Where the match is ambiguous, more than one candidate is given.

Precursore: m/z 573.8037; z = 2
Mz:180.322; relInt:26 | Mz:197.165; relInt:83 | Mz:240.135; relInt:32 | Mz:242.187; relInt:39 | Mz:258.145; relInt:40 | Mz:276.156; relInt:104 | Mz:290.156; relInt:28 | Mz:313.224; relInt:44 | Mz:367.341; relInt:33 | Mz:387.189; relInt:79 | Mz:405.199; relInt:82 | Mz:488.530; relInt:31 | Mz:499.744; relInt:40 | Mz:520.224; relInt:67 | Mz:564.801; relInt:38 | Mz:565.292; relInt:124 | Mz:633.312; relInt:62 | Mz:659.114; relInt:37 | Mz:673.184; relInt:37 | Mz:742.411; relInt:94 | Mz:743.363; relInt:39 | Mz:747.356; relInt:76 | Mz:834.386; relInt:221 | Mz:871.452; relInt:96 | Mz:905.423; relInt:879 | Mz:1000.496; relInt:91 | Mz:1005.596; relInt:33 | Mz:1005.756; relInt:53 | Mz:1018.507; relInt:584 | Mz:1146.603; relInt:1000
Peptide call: KLASNLDEEK - 99%
Calculated mass: 1145.5928 Da
Error: +0.0 ppm
Explained intensity: 89%
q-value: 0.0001
Protein: Protein SCP160 (SCP160, P06105)
Organism: Saccharomyces cerevisiae
Measured neutral mass: 1145.593 Da
Order not fixed by the main ion series: none
Assigned peaks: 276.16 [y2+], 405.20 [y3+], 520.22 [y4+], 633.31 [y5+], 747.36 [y6+], 834.39 [y7+], 905.42 [y8+], 1018.51 [y9+], 242.19 [b2+], 313.22 [b3+], 742.41 [b7+], 871.45 [b8+], 1000.50 [b9+], 258.15 [y2-H2O+], 387.19 [y3-H2O+], 564.80 [parent-H2O++], 565.29 [parent-NH3++], 1146.60 [parent+]

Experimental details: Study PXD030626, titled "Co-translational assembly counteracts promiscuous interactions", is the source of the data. Sample organism: Saccharomyces cerevisiae. Sample conditions: material: affinity pull-down eluate. The sample was digested using trypsin. MS used: Orbitrap Fusion Lumos. Fragment m/z values are singly charged equivalents where a charge could be assigned, and as recorded otherwise.